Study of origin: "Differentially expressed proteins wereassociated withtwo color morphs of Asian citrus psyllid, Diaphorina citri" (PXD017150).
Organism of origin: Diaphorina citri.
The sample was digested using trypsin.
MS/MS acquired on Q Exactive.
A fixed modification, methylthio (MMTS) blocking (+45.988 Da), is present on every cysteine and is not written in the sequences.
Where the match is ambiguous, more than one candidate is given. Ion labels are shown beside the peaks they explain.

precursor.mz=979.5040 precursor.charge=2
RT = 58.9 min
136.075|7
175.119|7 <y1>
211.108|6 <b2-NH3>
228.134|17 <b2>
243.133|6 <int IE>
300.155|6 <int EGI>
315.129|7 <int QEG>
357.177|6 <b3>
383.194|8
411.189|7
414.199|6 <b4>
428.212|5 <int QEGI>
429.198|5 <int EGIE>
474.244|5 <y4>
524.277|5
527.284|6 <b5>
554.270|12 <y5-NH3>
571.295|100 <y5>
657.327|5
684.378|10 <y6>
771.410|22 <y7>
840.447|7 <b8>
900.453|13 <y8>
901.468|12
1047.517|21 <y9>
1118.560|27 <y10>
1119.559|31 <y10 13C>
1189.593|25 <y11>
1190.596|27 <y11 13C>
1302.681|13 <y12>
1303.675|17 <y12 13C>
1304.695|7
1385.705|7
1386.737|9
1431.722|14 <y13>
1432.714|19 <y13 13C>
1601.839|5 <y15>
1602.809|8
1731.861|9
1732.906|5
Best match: VQEGIELAAFESIPGNQR, 0.99
Modified residues: none; Chemical formula: C85H136N24O29; Monoisotopic mass: 1956.9905 Da; Error: +1.5 ppm; Matched intensity: 83%; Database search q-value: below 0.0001; Order not shown by the fragments: V1-Q2, G15-Q17